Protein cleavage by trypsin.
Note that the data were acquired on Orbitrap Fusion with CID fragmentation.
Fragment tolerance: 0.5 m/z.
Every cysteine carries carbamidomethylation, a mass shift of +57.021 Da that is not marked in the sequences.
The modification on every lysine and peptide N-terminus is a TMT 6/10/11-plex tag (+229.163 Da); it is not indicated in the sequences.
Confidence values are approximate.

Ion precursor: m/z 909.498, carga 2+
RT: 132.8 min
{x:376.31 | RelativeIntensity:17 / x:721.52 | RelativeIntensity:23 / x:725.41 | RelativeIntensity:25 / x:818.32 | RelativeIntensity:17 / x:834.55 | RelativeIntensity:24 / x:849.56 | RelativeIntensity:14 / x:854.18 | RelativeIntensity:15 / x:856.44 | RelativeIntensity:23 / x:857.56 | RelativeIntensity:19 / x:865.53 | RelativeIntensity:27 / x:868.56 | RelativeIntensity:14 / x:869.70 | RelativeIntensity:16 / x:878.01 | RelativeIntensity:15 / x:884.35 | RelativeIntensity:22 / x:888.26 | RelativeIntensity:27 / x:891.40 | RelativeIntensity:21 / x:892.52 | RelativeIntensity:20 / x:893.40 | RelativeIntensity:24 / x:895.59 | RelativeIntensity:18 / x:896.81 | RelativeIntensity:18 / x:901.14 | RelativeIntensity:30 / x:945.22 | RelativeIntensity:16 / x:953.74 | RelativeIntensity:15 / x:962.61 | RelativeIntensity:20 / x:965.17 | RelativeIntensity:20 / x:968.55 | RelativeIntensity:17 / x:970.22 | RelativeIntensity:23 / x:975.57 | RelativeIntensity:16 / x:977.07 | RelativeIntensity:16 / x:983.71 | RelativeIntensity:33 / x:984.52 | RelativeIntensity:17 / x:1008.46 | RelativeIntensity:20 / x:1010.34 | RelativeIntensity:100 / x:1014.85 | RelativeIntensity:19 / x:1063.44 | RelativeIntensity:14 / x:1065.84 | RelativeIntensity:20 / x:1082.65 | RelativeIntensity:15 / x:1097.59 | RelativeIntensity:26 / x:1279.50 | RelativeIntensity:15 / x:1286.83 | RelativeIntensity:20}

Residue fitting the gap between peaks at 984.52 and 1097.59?
The residue mass of leucine or isoleucine (L/I) is 113.08, which matches the gap of 113.07.

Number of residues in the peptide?
A total of 11 residues.

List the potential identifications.
- YNTILQMYGEK | 99%

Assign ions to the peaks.
376.31 = y1, 721.52 = b4, 725.41 = y4, 834.55 = b5, 856.44 = y5, 962.61 = b6, 984.52 = y6, 1097.59 = y7

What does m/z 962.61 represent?
The identity of the m/z 962.61 peak is b6: the first 6 residues (YNTILQ), charge 1+.